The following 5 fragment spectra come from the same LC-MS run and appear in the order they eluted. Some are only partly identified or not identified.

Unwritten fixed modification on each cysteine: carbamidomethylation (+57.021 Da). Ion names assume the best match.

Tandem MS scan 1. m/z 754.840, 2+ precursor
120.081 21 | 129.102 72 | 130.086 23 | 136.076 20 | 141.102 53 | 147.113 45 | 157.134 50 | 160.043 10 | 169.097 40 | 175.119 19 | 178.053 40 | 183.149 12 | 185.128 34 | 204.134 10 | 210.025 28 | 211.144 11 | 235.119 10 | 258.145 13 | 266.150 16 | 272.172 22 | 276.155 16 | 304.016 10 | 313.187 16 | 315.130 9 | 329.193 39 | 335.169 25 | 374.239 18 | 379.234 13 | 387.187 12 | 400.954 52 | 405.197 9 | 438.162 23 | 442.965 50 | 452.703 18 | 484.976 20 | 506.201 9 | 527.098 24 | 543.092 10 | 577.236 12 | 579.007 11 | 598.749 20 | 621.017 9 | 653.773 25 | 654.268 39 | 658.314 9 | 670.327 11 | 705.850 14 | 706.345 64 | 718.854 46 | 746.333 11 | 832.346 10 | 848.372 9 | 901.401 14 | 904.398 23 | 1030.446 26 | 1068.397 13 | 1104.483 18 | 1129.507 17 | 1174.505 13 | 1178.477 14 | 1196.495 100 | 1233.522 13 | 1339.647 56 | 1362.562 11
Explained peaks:
mz,ion
129.102,y1-H2O
130.086,y1-NH3
147.113,y1
157.134,a2
185.128,b2
258.145,y2-H2O
276.155,y2
313.187,b3
387.187,y3-H2O
405.197,y3
598.749,y10^2
653.773,y11-H2O^2
654.268,y11-NH3^2
746.333,parent-NH3^2
1104.483,b10
1178.477,y10-H2O
1196.495,y10
1233.522,b11
1362.562,b12
Candidates, best first:
1. ALQPLEEGEDEEK, carrying a sodium ion in place of a proton (+21.982 Da) at an undetermined site	possible, 40%
2. something unlisted	possible, 60%

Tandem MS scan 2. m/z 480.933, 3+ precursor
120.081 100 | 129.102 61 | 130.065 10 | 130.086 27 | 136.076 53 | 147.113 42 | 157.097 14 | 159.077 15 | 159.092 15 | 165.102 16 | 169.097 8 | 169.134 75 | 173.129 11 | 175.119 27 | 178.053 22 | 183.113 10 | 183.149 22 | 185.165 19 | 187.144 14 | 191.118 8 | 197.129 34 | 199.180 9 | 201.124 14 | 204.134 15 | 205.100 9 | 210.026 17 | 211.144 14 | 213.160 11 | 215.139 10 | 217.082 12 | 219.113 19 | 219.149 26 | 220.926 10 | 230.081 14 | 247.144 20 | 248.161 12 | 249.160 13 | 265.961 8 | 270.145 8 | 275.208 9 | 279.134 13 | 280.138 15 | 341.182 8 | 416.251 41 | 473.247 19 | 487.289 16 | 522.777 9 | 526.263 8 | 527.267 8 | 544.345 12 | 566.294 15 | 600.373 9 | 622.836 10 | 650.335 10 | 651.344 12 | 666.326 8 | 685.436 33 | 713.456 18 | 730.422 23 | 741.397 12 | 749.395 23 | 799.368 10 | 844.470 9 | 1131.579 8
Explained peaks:
mz,ion
129.102,y1-H2O
130.086,y1-NH3
147.113,y1
159.092,immonium W
169.134,a2
197.129,b2
248.161,y2
270.145,PAT internal
416.251,y4
522.777,y9^2
544.345,y5
566.294,y10^2
622.836,y11^2
730.422,y6
844.470,y7
1131.579,y10
Candidates, best first:
1. PVISAENWKPATK	confident, 99%

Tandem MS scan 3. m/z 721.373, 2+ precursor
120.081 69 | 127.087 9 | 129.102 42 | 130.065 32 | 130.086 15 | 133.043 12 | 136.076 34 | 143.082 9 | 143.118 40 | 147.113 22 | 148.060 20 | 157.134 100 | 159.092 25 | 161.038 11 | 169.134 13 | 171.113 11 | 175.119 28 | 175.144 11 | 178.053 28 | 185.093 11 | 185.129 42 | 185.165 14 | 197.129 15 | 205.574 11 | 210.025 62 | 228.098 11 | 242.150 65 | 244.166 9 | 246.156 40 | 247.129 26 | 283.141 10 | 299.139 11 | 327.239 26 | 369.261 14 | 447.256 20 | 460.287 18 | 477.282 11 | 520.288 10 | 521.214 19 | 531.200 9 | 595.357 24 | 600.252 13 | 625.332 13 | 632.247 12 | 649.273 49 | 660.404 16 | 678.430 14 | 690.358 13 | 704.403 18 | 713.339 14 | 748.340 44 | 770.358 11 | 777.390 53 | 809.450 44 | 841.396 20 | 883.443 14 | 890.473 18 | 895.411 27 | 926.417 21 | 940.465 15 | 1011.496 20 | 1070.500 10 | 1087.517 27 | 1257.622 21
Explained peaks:
mz,ion
120.081,immonium F
148.060,y1
157.134,a2
185.129,b2
242.150,b3
247.129,y2
625.332,y5
1070.500,y9-NH3
1087.517,y9
1257.622,y11
Candidates, best first:
1. AIGISNFNHLQVE	confident, 99%

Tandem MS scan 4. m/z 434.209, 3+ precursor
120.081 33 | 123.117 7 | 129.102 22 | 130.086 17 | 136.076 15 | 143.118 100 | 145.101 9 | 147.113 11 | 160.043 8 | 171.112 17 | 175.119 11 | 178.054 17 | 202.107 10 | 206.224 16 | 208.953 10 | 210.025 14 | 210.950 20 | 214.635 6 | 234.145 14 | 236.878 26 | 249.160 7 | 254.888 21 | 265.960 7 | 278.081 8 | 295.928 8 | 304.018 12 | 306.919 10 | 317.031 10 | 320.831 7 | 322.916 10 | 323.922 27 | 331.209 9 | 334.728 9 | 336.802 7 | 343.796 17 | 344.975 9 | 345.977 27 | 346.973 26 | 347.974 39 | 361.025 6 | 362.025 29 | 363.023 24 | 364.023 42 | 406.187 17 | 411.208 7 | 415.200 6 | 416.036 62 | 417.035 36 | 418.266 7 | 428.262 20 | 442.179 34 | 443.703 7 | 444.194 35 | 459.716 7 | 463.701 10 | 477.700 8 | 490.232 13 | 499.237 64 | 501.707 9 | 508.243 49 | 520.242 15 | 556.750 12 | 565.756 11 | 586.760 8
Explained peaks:
mz,ion
120.081,immonium F
129.102,y1-H2O
130.086,y1-NH3
143.118,a2
147.113,y1
171.112,b2
234.145,y2
415.200,y11^3
418.266,y4
459.716,y8^2
499.237,y9-H2O^2
508.243,y9^2
556.750,y10-H2O^2
565.756,y10^2
Candidates, best first:
1. GIDPFSLDALSK plus a calcium ion in place of two protons (+37.947 Da), site not determined	probable, 90%

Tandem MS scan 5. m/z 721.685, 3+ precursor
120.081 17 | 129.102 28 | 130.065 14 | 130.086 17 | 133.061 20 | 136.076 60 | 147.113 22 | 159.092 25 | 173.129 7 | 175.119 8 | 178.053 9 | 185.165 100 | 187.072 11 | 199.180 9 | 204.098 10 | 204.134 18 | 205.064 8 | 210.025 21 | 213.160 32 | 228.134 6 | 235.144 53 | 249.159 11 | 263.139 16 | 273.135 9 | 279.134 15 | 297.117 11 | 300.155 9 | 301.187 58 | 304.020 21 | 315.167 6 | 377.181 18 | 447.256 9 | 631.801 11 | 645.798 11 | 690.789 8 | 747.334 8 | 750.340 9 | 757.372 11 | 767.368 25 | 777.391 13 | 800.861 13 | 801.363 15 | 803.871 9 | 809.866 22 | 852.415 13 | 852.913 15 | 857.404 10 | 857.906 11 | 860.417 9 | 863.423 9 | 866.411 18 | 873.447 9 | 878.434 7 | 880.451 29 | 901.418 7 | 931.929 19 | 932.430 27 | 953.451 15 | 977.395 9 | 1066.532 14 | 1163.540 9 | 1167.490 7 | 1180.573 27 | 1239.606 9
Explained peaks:
mz,ion
129.102,y1-H2O
130.086,y1-NH3
147.113,y1
204.134,y2
301.187,y3
315.167,b4
690.789,y13^2
747.334,y14^2
803.871,y15^2
860.417,y16^2
873.447,y9
953.451,y18^2
Candidates, best first:
1. SGLGELILPENEPGSSIMPGK plus a potassium ion in place of a proton (+37.956 Da), site not determined	probable, 90%

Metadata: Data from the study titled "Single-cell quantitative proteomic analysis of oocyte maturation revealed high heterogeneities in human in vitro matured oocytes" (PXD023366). Taxon: Homo sapiens. Single-cell label-free proteomics compared human oocytes at the germinal vesicle (immature) stage with metaphase II oocytes matured in vitro or in vivo, to describe protein changes during maturation and heterogeneity of in vitro matured oocytes. Several oocytes were often taken from the same donor. Conditions of this sample: material: oocyte (single cell); time: germinal vesicle stage; treatment: none (immature). Protein digestion was performed with trypsin. Acquired on Q Exactive HF with HCD.